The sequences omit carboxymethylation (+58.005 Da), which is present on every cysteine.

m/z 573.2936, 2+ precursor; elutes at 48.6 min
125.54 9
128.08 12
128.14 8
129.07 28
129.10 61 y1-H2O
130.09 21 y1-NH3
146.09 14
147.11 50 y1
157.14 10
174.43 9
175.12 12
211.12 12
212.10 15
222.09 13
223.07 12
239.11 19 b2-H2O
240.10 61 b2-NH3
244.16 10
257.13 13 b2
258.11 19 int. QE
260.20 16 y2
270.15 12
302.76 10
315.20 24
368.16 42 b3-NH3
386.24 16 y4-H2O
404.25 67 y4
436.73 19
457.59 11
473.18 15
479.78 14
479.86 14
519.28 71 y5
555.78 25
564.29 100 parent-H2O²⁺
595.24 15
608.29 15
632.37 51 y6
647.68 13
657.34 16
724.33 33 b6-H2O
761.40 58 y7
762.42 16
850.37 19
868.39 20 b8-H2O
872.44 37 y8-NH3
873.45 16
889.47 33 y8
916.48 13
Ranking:
  QQQELDGSLK | confident, 99%
Monoisotopic mass: 1144.5724 Da
Precursor error: +0.2 ppm
Cleavages seen: 7 of 9
Order not shown by the fragments: G7-S8

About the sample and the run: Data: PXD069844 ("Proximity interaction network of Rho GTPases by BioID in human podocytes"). Sampled organism(s): Homo sapiens. Experimental condition: material: immortalized podocytes, streptavidin pulldown. Digest: trypsin. Instrument of acquisition: Orbitrap Fusion.